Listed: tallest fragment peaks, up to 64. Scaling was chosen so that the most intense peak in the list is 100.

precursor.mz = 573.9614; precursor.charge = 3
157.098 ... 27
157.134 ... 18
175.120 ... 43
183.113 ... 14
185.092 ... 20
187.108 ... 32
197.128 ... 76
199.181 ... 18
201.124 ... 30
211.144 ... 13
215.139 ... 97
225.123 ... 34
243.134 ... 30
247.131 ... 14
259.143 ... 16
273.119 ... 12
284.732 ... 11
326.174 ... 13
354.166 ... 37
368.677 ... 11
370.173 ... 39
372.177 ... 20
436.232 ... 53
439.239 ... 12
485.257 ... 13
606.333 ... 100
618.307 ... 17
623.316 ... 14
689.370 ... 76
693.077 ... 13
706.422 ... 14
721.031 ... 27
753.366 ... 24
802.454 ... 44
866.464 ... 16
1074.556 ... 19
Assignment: EIELPSGQLM[Oxidation]GLFNR [99%]
Mods: oxidation on M10; Mass error: -2.2 ppm; Cleavages seen: 8 of 14; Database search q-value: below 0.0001; Source protein: RNA cytidine acetyltransferase (NAT10, Q9H0A0)
Explained peaks: 157.098 is int. PS-CO; 175.120 is y1; 185.092 is int. PS; 211.144 is int. LP; 215.139 is a2; 225.123 is b2-H2O; 243.134 is b2; 273.119 is int. SGQ; 354.166 is b3-H2O; 368.677 is y6-NH3++; 370.173 is int. PSGQ; 372.177 is b3; 436.232 is y3; 485.257 is b4; 606.333 is y5; 618.307 is y11++; 689.370 is y6-CH4SO; 753.366 is y6; 802.454 is y7-CH4SO; 866.464 is y7

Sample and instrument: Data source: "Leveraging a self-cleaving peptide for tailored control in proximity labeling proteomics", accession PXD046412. Biological source: Homo sapiens. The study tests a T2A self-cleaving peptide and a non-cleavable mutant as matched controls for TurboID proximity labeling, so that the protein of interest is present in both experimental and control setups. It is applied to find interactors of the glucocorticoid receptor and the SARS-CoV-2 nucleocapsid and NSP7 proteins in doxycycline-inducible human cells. The sample: material: cells; extract: streptavidin pull-down of biotinylated proteins. Proteolytic enzyme: trypsin. For these measurements the instrument was Q Exactive HF. Fragment m/z values are singly charged equivalents where a charge could be assigned, and as recorded otherwise.